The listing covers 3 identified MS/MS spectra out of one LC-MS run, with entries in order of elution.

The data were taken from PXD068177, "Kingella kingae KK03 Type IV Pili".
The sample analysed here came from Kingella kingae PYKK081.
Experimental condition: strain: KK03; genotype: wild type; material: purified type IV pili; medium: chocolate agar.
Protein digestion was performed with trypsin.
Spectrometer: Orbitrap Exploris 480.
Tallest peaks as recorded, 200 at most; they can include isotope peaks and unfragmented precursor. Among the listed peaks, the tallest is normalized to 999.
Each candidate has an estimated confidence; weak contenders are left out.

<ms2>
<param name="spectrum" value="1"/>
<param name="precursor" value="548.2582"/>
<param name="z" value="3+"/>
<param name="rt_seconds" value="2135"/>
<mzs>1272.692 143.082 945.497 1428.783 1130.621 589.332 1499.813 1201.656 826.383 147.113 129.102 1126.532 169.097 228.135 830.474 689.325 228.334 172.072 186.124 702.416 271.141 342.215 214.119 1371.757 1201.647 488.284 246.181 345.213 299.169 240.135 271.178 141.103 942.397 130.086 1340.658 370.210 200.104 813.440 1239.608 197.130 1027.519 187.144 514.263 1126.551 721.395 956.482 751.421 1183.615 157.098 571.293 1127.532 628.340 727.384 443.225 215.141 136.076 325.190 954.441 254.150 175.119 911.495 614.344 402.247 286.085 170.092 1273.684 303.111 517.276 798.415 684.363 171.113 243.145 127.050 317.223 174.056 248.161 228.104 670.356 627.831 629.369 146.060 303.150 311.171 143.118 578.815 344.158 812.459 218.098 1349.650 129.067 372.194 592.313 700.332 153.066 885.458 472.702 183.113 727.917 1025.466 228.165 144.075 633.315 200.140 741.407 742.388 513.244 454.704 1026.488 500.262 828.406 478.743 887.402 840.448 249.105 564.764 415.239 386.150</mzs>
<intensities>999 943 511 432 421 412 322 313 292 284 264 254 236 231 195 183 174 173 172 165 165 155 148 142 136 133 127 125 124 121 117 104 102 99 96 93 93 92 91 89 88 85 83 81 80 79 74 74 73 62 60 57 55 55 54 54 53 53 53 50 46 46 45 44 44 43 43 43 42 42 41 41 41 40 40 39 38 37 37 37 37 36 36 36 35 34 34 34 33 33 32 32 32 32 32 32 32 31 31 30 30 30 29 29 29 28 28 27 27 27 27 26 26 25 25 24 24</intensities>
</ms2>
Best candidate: NGMTITAQHGDDQVR
How sure: 0.90
Calculated mass: 1641.7529 Da
Source protein: Membrane-bound lysozyme-inhibitor of c-type lysozyme (NCTC10529_00457, A0AAX2J3X1)
Position in protein: 59-73
Neutral mass: 1641.753 Da
Matched peaks: a2 144.08 | b2 172.07 | y1 175.12 | b3-NH3 286.09 | b3 303.11 | b4-H2O 386.15 | y3 402.25 | y9++ 513.24 | y4 517.28 | b7 689.33 | y7 826.38 | b9 954.44 | y9 1025.47 | y10 1126.53 | y10 13C 1127.53 | y11 1239.61 | y12 1340.66

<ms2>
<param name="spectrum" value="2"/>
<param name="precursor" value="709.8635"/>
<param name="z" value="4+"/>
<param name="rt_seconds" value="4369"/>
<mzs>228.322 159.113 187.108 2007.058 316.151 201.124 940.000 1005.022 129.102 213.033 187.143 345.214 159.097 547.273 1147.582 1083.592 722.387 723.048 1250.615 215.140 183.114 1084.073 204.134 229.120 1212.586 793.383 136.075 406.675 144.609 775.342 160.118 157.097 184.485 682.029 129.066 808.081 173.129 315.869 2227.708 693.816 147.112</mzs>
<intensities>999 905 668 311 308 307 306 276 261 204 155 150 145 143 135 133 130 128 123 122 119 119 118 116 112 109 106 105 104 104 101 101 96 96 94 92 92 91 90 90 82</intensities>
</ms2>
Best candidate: SVEVGAEGTGAAGTGKITVTFNNKVEDGK
How sure: 0.90
Calculated mass: 2835.4250 Da
Source protein: PilA1 (pilA1, B6SE73)
Position in protein: 86-114
Neutral mass: 2835.425 Da
Matched peaks: GA internal 129.07 | y1-H2O 129.10 | y1 147.11 | VG internal 157.10 | a2 159.11 | a2 13C 160.12 | TV-CO internal 173.13 | TV-H2O internal 183.11 | b2 187.11 | IT-CO internal 187.14 | TV internal 201.12 | y2 204.13 | IT internal 215.14 | VE internal 229.12 | b3 316.15 | y5 547.27 | y25+++ 808.08 | y18++ 940.00 | y23++ 1147.58 | y20 2007.06

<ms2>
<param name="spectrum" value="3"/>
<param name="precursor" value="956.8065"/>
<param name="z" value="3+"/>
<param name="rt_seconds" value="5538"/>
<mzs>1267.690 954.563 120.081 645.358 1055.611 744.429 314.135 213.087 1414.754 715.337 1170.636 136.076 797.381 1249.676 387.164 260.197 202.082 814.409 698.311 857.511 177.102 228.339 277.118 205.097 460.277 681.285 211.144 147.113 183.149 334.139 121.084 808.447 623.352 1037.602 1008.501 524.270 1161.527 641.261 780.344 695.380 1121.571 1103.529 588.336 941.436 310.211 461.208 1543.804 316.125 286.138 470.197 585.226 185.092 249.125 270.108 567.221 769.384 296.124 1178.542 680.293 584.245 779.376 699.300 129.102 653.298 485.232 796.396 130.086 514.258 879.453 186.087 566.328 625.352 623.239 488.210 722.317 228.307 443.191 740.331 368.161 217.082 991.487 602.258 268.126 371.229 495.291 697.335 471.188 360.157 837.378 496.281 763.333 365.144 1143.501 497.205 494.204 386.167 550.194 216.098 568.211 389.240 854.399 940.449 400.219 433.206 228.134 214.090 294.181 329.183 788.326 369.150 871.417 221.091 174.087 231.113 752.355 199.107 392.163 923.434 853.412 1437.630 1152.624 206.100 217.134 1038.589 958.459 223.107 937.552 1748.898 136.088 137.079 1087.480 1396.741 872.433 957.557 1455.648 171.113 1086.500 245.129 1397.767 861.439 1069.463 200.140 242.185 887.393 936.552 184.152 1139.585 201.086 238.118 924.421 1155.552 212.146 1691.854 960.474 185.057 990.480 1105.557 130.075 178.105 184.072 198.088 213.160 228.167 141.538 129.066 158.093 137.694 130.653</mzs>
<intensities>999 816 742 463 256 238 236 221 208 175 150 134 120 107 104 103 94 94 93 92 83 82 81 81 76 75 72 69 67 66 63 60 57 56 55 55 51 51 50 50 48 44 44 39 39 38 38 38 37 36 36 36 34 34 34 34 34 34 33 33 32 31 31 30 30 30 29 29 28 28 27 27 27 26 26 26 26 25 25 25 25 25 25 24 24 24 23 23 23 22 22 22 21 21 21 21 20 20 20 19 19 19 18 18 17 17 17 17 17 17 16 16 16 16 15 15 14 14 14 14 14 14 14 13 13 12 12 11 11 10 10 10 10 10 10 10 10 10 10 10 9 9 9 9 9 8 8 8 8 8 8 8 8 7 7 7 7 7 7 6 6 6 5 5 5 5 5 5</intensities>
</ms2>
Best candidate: NSNATNLVGSYGFEFPDTPLVGQAELK
How sure: 0.99
Calculated mass: 2867.3978 Da
Source protein: Opacity protein and related surface antigens (NCTC10529_00437, A0AAX2J1R3)
Position in protein: 48-74
Neutral mass: 2867.398 Da
Matched peaks: immonium F 120.08 | immonium F 13C 121.08 | y1-H2O 129.10 | y1-NH3 130.09 | immonium Y 136.08 | immonium Y 13C 137.08 | y1 147.11 | NA-CO internal 158.09 | TP-CO internal 171.11 | a2 174.09 | GF-CO internal 177.10 | GF-CO internal 13C 178.11 | PL-CO internal 183.15 | b2-H2O 184.07 | PL-CO internal 13C 184.15 | b2-NH3 185.06 | PD-CO internal 185.09 | NA internal 186.09 | TN-H2O internal 198.09 | TP internal 199.11 | NL-CO internal 200.14 | AE internal 201.09 | b2 202.08 | GF internal 205.10 | GF internal 13C 206.10 | PL internal 211.14 | PL internal 13C 212.15 | PD internal 213.09 | LV internal 213.16 | PD internal 13C 214.09 | TN internal 216.10 | DT internal 217.08 | FP-CO internal 217.13 | YG internal 221.09 | NL internal 228.13 | y2-H2O 242.19 | FP internal 245.13 | FE-CO internal 249.13 | y2 260.20 | FE internal 277.12 | PDT-H2O internal 296.12 | PLV internal 310.21 | PDT internal 314.14 | b3 316.13 | TNL internal 329.18 | GFE internal 334.14 | FPD internal 360.16 | GSYG internal 365.14 | YGF internal 368.16 | b4-H2O 369.15 | y3-H2O 371.23 | GQAE internal 386.17 | b4 387.16 | y3 389.24 | ATNL internal 400.22 | y4 460.28 | b5-H2O 470.20 | b5-NH3 471.19 | b5 488.21 | PLVGQ internal 495.29 | YGFE internal 497.21 | PDTPL internal 524.27 | PLVGQA internal 566.33 | b6-H2O 584.25 | b6-NH3 585.23 | y5 588.34 | b6 602.26 | y6 645.36 | b7-H2O 697.34 | b7-NH3 698.31 | b7 715.34 | y7 744.43 | b8-H2O 796.40 | b8-NH3 797.38 | b8 814.41 | b9-H2O 853.41 | b9-NH3 854.40 | y8 857.51 | y9-H2O 936.55 | b10-H2O 940.45 | b10-NH3 941.44 | y9 954.56 | b10 958.46 | y10-H2O 1037.60 | y10-NH3 1038.59 | y10 1055.61 | y11-H2O 1152.62 | b12-NH3 1161.53 | y11 1170.64 | b12 1178.54 | y12-H2O 1249.68 | y12 1267.69 | y13-H2O 1396.74 | y13 1414.75 | b14-NH3 1437.63 | y14 1543.80